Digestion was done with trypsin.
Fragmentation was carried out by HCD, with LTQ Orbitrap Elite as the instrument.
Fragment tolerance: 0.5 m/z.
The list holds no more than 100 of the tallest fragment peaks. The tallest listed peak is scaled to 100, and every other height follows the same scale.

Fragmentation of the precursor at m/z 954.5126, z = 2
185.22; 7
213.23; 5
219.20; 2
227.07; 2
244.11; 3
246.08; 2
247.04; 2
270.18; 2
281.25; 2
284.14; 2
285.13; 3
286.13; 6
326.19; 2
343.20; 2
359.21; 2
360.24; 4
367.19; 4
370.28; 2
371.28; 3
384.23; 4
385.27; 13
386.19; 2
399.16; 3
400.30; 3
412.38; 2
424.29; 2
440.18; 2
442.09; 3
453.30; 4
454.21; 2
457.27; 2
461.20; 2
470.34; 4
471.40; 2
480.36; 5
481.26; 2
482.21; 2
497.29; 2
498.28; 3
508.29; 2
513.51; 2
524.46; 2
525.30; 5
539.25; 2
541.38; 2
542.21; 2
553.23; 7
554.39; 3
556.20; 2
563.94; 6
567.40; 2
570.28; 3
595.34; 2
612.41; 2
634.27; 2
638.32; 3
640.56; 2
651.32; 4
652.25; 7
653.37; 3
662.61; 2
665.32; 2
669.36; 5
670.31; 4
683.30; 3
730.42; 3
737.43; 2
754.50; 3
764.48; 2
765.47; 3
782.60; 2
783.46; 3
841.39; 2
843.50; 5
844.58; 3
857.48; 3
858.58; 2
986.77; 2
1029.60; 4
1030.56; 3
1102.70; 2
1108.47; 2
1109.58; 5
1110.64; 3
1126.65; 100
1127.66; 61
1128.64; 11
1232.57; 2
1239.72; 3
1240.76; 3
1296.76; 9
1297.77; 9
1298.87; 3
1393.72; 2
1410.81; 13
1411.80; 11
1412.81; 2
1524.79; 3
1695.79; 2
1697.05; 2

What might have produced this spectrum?
VIGDINGLPGELQNEIAR (99%)

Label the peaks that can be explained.
185.22 [a2] | 213.23 [b2] | 246.08 [y2] | 270.18 [b3] | 359.21 [y3] | 367.19 [b4-H2O] | 385.27 [b4] | 386.19 [b4 iso1] | 480.36 [b5-H2O] | 481.26 [b5-H2O iso1] | 498.28 [b5] | 563.94 [y10++] | 595.34 [b6-NH3] | 612.41 [b6] | 651.32 [b7-H2O] | 669.36 [b7] | 730.42 [y6] | 754.50 [a8] | 764.48 [b8-H2O] | 765.47 [b8-NH3] | 782.60 [b8] | 843.50 [y7] | 844.58 [y7 iso1] | 1029.60 [y9] | 1030.56 [y9 iso1] | 1109.58 [y10-NH3] | 1110.64 [y10-NH3 iso1] | 1126.65 [y10] | 1127.66 [y10 iso1] | 1239.72 [y11] | 1240.76 [y11 iso1] | 1296.76 [y12] | 1297.77 [y12 iso1] | 1410.81 [y13] | 1411.80 [y13 iso1]